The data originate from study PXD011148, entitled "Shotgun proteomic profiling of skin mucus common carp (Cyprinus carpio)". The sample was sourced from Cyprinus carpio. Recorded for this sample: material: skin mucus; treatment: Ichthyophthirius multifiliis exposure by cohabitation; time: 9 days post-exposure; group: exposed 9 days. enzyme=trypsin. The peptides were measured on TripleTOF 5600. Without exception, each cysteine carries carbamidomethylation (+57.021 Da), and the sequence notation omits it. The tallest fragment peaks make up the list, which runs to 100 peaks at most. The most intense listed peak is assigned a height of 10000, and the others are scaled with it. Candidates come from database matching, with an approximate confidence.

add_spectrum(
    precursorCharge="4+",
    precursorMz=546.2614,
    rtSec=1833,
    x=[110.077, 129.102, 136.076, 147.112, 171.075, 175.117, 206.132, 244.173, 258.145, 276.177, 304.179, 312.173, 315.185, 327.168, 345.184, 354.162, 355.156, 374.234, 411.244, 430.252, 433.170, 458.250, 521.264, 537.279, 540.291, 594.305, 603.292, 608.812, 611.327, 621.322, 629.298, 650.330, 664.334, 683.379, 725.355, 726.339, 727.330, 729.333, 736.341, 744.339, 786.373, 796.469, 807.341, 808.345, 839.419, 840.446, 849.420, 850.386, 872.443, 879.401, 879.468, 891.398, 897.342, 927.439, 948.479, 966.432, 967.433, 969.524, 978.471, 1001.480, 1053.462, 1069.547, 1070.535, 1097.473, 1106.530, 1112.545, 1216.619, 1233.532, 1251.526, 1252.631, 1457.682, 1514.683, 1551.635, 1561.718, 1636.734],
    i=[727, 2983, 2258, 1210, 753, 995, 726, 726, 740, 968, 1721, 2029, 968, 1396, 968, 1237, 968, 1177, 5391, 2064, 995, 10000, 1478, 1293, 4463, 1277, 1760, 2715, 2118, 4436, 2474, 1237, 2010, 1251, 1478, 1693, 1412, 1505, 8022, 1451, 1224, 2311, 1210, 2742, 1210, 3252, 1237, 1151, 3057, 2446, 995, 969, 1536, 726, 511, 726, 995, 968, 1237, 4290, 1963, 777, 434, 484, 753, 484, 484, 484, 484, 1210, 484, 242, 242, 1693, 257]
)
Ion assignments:
* 175.117 = y1 +R
* 312.173 = y2 +H
* 411.244 = y3 +V
* 540.291 = y4 +E
* 611.327 = y5 +A
* 725.355 = y6 +N
* 872.443 = y7 +F
* 1001.480 = y8 +E
* 1216.619 = y10 +SK
* 608.812 = y10(2+)
* 1561.718 = y13 +DTE
* 891.398 = y15(2+) +GY
* 304.179 = b2 +RF
* 458.250 = b4 +PG
* 621.322 = b5 +Y
* 736.341 = b6 +D
* 966.432 = b8 +TE
* 1053.462 = b9 +S
* 1457.682 = b12 +KEF
* 729.333 = b12(2+)
* 786.373 = b13(2+) +N
* 594.305 = y5-NH3
* 1112.545 = y9-NH3
* 664.334 = y11-H2O(2+)
* 603.292 = b5-H2O
* 927.439 = b16-NH3(2+)
* 276.177 = a2
* 258.145 = internal KE
* 433.170 = internal PGYD
* 136.076 = imm. Y
Putative peptide: RFPGYDTESKEFNAEVHR 0.99
PTMs: none
Chemical formula: C96H140N28O31
Calculated mass: 2181.0239 Da
Explained intensity: 56%
Cleavages seen: 15 of 17